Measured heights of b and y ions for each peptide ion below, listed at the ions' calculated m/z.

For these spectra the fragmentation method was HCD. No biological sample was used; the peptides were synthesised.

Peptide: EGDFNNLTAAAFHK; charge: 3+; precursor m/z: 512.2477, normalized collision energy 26
147.11  4 (y1)
187.07  2 (b2)
251.64  1 (y4++)
284.17  10 (y2)
287.16  12 (y5++)
302.10  1 (b3)
322.68  10 (y6++)
373.20  24 (y7++)
429.75  13 (y8++)
431.24  9 (y3)
486.77  52 (y9++)
502.28  22 (y4)
543.79  100 (y10++)
563.21  4 (b5)
573.31  35 (y5)
617.32  43 (y11++)
644.35  60 (y6)
674.84  17 (y12++)
677.25  18 (b6)
703.35  14 (y13++)
745.40  97 (y7)
790.34  3 (b7)
858.48  12 (y8)
972.53  3 (y9)

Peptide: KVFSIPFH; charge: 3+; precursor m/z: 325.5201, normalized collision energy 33
156.08  100 (y1)
200.60  12 (y3++)
228.17  2 (b2)
257.14  2 (y4++)
303.15  24 (y2)
375.24  3 (b3)
400.20  19 (y3)
462.27  10 (b4)
575.36  1 (b5)

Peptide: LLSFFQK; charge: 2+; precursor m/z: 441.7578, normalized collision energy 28
147.11  6 (y1)
227.18  25 (b2)
275.17  7 (y2)
422.24  11 (y3)
569.31  9 (y4)
656.34  100 (y5)
769.42  25 (y6)